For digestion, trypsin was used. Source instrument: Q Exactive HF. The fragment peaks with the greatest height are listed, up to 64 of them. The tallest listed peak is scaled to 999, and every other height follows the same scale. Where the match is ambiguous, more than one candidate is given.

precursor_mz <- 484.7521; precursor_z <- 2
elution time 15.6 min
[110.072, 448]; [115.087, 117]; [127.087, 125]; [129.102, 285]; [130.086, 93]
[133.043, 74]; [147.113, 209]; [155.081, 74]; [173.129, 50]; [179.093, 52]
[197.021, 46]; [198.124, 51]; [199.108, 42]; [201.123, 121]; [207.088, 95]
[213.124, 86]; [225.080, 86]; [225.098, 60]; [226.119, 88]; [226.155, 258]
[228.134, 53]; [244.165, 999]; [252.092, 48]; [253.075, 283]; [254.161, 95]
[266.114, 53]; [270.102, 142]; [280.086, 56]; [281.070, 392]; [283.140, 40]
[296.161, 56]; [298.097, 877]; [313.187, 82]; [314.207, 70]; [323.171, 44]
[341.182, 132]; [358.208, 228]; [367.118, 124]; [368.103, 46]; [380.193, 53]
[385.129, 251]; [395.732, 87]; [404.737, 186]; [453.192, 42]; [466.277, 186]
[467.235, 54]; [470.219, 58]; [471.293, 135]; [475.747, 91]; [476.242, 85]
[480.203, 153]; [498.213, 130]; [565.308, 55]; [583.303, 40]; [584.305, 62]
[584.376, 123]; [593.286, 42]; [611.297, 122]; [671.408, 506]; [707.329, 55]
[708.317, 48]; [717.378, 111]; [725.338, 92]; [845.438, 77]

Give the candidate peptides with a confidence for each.
C[Carbamidomethyl]HSIINPK (prob. 0.99)

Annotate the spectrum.
y1 = 147.11; y2 = 244.17; y3 = 358.21; y4 = 471.29; y5 = 584.38; y6 = 671.41; y7++ = 404.74; b2 = 298.10; b3 = 385.13; b4 = 498.21; b5 = 611.30; b6 = 725.34; y1-H2O = 129.10; y1-NH3 = 130.09; y2-H2O = 226.16; y3-NH3 = 341.18; y7-H2O++ = 395.73; b2-H2O = 280.09; b3-H2O = 367.12; b4-H2O = 480.20; b5-H2O = 593.29; b6-H2O = 707.33; b6-NH3 = 708.32; a1 = 133.04; a2 = 270.10; a4 = 470.22; a5 = 583.30; precursor-H2O++ = 475.75; precursor-NH3++ = 476.24; internal SI-CO = 173.13; internal SI = 201.12; internal HS-H2O = 207.09; internal HS = 225.10; internal IN = 228.13; internal SII = 314.21; imm. H = 110.07

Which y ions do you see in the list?
y1, y2, y3, y4, y5, y6 and y7.

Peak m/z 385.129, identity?
m/z 385.129: b3, the first 3 residues (CHS), charge 1+.

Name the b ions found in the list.
b2, b3, b4, b5 and b6.

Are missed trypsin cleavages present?
None present.